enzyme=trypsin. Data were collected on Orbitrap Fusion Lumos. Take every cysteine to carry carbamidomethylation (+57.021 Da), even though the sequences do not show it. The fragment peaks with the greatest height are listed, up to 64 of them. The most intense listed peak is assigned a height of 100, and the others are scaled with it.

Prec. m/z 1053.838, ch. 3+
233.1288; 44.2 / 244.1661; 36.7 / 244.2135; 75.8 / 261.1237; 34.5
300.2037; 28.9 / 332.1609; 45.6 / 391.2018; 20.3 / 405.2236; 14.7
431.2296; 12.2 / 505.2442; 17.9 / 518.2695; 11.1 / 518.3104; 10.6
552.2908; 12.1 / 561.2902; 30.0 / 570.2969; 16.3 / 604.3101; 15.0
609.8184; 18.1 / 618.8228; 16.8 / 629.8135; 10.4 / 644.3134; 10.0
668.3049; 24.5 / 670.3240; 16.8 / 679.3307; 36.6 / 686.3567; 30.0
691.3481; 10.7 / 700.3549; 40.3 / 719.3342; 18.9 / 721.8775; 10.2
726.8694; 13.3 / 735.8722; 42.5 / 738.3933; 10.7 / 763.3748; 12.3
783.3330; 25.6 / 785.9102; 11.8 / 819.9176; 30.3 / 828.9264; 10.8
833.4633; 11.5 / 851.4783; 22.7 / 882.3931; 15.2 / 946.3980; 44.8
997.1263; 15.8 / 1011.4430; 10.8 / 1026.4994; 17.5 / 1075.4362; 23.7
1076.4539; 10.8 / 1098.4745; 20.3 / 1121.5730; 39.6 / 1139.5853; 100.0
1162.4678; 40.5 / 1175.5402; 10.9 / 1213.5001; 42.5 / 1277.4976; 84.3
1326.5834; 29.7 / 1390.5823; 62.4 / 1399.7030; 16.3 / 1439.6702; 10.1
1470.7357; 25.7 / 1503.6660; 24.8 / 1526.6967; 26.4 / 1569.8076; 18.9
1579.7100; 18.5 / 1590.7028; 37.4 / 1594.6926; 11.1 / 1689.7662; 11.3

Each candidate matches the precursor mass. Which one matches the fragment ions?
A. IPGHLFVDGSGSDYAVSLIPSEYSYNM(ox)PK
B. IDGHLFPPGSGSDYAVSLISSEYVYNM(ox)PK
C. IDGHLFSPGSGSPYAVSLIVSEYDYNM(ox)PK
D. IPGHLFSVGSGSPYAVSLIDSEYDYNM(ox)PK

IPGHLFSVGSGSPYAVSLIDSEYDYNM(ox)PK, listed as D. The number of matched b and y ions is 7 for A, 4 for B, 8 for C and 25 for D.

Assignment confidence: almost certain
Fragment ions:
m/z 233.1288: internal-PY-CO
m/z 244.1661: y2+
m/z 261.1237: internal-PY
m/z 332.1609: internal-PYA
m/z 391.2018: y3+
m/z 405.2236: b4+
m/z 431.2296: internal-PYAV
m/z 505.2442: y4+
m/z 518.3104: b5+
m/z 552.2908: internal-PGHLF
m/z 561.2902: b12-H2O++
m/z 570.2969: b12++
m/z 604.3101: y5-CH4SO+
m/z 609.8184: b13-H2O++
m/z 618.8228: b13++
m/z 668.3049: y5+
m/z 691.3481: b14-H2O++
m/z 700.3549: b14++
m/z 719.3342: y6-CH4SO+
m/z 726.8694: b15-H2O++
m/z 735.8722: b15++
m/z 783.3330: y6+
m/z 819.9176: b17-H2O++
m/z 828.9264: b17++
m/z 833.4633: b8-H2O+
m/z 851.4783: b8+
m/z 946.3980: y7+
m/z 1011.4430: y8-CH4SO+
m/z 1075.4362: y8+
m/z 1098.4745: y9-CH4SO+
m/z 1121.5730: b12-H2O+
m/z 1139.5853: b12+
m/z 1162.4678: y9+
m/z 1213.5001: y10-CH4SO+
m/z 1277.4976: y10+
m/z 1326.5834: y11-CH4SO+
m/z 1390.5823: y11+
m/z 1399.7030: b14+
m/z 1439.6702: y12-CH4SO+
m/z 1470.7357: b15+
m/z 1503.6660: y12+
m/z 1526.6967: y13-CH4SO+
m/z 1569.8076: b16+
m/z 1590.7028: y13+
m/z 1689.7662: y14+